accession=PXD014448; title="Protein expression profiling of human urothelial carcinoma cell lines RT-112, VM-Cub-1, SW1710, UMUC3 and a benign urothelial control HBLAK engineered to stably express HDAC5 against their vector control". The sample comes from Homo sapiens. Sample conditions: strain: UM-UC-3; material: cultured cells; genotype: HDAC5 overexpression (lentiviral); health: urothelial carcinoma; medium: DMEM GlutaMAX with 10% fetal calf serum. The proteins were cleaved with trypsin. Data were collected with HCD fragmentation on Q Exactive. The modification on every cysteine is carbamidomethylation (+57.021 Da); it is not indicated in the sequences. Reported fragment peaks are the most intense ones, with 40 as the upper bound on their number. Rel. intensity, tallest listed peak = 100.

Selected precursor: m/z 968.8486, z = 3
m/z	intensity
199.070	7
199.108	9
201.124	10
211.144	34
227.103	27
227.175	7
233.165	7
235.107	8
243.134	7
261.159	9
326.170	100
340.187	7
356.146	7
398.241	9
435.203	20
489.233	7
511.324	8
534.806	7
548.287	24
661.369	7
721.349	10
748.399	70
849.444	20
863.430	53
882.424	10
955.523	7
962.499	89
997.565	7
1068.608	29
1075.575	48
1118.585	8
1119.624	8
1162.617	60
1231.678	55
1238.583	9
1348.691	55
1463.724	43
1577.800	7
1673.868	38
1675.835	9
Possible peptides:
* IPTAKPELFAYPLDWSIVDSILMER | 0.99
Modified residues: none | Calculated mass: 2903.5143 Da | Protein's organism: Homo sapiens
What each peak is: [(435.203, "y3"), (548.287, "y4"), (661.369, "y5"), (748.399, "y6"), (863.430, "y7"), (962.499, "y8"), (1075.575, "y9"), (1162.617, "y10"), (1348.691, "y11"), (1463.724, "y12"), (1673.868, "y14"), (211.144, "b2"), (511.324, "b5"), (997.565, "b9"), (1068.608, "b10"), (534.806, "b10++"), (1231.678, "b11"), (199.108, "internal PT"), (201.124, "internal SI"), (227.103, "internal PE"), (227.175, "internal IL"), (233.165, "internal LF-CO"), (235.107, "internal AY"), (243.134, "internal EL"), (261.159, "internal LF"), (326.170, "internal PLD"), (340.187, "internal PEL"), (398.241, "internal PTAK"), (489.233, "internal YPLD")]